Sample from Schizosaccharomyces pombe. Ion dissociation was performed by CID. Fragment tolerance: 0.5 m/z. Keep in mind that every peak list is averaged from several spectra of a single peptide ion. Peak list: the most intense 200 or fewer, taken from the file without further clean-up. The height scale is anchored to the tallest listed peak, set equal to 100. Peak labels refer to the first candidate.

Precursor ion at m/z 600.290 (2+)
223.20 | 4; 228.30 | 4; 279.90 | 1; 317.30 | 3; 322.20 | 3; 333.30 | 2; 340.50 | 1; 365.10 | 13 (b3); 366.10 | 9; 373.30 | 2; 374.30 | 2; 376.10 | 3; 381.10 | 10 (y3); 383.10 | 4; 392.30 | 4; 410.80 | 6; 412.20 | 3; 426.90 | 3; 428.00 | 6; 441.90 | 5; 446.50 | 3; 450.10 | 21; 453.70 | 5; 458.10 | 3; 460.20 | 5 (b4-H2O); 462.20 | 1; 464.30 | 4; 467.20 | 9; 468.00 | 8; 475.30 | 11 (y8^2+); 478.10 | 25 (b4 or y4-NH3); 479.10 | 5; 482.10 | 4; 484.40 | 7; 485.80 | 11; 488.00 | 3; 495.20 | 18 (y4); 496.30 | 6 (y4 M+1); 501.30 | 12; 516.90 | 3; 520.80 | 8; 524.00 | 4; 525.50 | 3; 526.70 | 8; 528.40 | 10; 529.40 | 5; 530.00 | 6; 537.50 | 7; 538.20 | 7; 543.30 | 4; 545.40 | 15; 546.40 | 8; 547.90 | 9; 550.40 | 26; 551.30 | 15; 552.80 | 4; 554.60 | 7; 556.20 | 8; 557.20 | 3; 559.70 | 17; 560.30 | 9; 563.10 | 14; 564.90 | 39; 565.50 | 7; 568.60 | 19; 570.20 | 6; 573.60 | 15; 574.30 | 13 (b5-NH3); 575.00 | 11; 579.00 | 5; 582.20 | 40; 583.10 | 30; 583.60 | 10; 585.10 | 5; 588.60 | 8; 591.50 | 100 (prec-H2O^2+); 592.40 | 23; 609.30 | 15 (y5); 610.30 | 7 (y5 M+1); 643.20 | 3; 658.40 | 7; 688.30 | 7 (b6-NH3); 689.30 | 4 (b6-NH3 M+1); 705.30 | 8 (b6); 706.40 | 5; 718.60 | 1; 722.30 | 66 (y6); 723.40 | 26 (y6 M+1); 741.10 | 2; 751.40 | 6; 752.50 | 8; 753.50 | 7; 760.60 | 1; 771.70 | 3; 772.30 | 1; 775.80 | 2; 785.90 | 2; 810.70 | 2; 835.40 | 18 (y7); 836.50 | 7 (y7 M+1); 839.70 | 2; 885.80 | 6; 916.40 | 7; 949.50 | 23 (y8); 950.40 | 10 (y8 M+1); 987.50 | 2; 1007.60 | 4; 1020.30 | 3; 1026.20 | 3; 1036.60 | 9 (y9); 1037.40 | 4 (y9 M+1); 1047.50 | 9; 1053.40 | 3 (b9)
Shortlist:
1. YSNLLNNSM[Oxidation]K, high, 99%
Chemical formula: C50H82N14O18S
Matched intensity: 38%
Bond coverage: 8 of 9
Protein: Nucleoporin nup211 (nup211, O74424)
Position in protein: 388-397
Organism: Schizosaccharomyces pombe
Order not shown by the fragments: S8-M9